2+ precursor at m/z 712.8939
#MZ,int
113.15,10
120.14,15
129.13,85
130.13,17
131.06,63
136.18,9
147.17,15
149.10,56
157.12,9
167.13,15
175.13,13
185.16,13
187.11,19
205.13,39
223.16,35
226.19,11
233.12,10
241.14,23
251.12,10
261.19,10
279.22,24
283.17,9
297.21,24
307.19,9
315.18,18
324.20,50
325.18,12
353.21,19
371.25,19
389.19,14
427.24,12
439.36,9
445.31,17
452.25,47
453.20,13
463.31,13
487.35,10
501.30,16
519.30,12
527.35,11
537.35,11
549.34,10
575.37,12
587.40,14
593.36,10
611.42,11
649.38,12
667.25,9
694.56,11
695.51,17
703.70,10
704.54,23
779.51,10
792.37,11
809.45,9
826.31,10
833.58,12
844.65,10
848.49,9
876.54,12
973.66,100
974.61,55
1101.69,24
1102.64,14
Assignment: WHQPPPSPLPLR (0.90)
Modifications: none; Theoretical neutral mass: 1423.7725 Da; Mass error: +0.6 ppm; Share of listed intensity explained: 29%; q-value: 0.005; Organism: Homo sapiens; Precursor neutral mass: 1423.773 Da; Order not shown by the fragments: W1-H2, P6-L11
Annotation: y1 = 175.13 | y7 = 779.51 | y8 = 876.54 | y9 = 973.66 | y9^2 = 487.35 | y10 = 1101.69 | b2 = 324.20 | b3 = 452.25 | b4 = 549.34 | y1-H2O = 157.12 | b3 iso1 = 453.20 | y9 iso1 = 974.61 | y10 iso1 = 1102.64

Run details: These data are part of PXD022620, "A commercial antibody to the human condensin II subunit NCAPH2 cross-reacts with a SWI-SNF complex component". This one is from Homo sapiens. Conditions of this sample: extract: on-bead tryptic digest of immunoprecipitate; method: Orbitrap Fusion. Digestion enzyme: trypsin. The fragmentation method was HCD. Fragment masses are of low resolution, good to about 0.5 m/z.